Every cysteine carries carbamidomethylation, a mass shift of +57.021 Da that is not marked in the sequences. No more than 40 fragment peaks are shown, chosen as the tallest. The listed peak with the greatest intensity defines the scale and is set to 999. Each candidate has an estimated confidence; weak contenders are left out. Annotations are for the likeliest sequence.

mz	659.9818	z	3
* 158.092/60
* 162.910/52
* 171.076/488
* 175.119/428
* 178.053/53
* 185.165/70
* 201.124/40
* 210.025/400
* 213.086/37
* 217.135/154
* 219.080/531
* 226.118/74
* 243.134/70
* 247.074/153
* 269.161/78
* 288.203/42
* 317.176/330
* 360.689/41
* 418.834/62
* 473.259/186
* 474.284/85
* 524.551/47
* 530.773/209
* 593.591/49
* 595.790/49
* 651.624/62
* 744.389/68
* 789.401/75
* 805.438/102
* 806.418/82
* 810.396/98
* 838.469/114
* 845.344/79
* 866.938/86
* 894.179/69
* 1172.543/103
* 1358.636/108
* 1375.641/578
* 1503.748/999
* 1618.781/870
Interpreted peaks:
y1-NH3: 158.092
y1: 175.119
a2: 219.080
b2: 247.074
y2: 288.203
y6++: 473.259
y3: 474.284
y7++: 530.773
y5: 789.401
y8-NH3: 1172.543
y9-NH3: 1358.636
y9: 1375.641
y10: 1503.748
y11: 1618.781
Possible peptides:
1. DMIDKWEDRWEWLR, 0.99
Elemental formula: C90H128N24O25S; Precursor mass error: +1.6 ppm; Share of listed intensity explained: 61%

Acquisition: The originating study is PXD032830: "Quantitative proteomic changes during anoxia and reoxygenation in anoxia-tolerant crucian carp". Experimental condition: organism: Carassius carassius. Cleaved with trypsin. Acquired on Q Exactive.